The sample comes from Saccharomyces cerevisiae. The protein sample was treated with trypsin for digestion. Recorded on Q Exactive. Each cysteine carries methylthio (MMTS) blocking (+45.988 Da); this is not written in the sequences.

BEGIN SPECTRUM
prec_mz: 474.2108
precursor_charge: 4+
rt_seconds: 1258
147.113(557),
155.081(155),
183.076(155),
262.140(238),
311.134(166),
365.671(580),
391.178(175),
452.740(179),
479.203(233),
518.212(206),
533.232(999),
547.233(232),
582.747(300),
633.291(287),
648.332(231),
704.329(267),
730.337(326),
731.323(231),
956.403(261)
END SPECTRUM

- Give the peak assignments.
  365.67 is y7++, 147.11 is y1, 730.34 is y7, 582.75 is b10++, 633.29 is y6, 956.40 is b8, 262.14 is y2, 547.23 is b9++, 518.21 is int(HHQD), 391.18 is y3, 311.13 is b3, 155.08 is a2, 183.08 is b2

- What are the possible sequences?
  (-17.03)-QAQQHHQDHAPGNAEDK - 0.99